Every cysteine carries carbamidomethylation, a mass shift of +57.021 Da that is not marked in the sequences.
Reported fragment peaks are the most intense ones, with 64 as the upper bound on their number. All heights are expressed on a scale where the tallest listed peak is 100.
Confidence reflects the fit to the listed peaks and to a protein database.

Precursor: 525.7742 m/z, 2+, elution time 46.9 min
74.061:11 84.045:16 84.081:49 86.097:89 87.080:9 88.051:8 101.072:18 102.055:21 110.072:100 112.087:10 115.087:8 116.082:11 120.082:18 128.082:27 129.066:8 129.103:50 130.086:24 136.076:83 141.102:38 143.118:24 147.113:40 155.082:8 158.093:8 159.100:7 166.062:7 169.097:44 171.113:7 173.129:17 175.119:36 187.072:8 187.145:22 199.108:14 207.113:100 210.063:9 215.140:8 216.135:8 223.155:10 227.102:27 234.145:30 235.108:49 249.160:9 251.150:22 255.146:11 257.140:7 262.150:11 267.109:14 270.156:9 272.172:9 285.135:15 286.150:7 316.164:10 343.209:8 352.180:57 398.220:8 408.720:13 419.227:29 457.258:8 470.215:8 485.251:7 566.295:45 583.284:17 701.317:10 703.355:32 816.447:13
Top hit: AYLHFGQSK
Confidence in the match: near certain
Close rivals: nothing close
Mods: none
Mass error: +4.2 ppm
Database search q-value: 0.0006
Order taken from the database: A1-Y2, G6-Q7
Identified fragments:
- 147.11: y1
- 234.15: y2
- 419.23: y4
- 566.30: y5
- 703.36: y6
- 352.18: y6(2+)
- 408.72: y7(2+)
- 235.11: b2
- 485.25: b4
- 129.10: y1-18
- 130.09: y1-17
- 216.14: y2-18
- 207.11: a2
- 457.26: a4
- 223.16: int. LH-28
- 251.15: int. LH
- 257.14: int. HF-28
- 285.14: int. HF
- 398.22: int. LHF
- 470.22: int. HFGQ
- 84.05: immonium Q-17
- 84.08: immonium K-17
- 86.10: immonium L/I
- 101.07: immonium Q
- 110.07: immonium H
- 120.08: immonium F
- 136.08: immonium Y

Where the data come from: Species listed for the study: Caenorhabditis elegans and Homo sapiens. The sample was digested using trypsin. The spectra come from Q Exactive HF, and fragmentation was by HCD.